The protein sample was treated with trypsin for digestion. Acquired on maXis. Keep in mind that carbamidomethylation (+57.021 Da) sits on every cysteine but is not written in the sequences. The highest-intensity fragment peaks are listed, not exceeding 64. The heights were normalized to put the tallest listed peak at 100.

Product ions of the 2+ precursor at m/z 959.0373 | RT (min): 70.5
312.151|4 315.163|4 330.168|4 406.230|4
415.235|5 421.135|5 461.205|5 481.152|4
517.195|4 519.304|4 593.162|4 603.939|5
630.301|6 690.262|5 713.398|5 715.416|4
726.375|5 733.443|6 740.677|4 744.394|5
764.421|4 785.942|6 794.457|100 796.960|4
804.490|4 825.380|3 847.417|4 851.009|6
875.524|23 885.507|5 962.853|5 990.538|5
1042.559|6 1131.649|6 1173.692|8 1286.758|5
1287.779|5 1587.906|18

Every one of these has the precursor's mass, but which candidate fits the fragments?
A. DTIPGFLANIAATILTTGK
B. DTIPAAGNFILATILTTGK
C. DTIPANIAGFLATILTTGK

Which one? A, DTIPGFLANIAATILTTGK.

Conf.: 99%
Labelled peaks: 312.15 -> b_3-H2O, 330.17 -> b_3, 406.23 -> y_4, 415.24 -> int. IPGF, 519.30 -> y_5, 726.38 -> b_7-H2O, 733.44 -> y_7, 744.39 -> b_7, 785.94 -> y_16-NH3 2+, 794.46 -> y_16 2+, 804.49 -> y_8, 851.01 -> y_17 2+, 875.52 -> y_9, 1042.56 -> b_10, 1173.69 -> y_12, 1286.76 -> y_13, 1587.91 -> y_16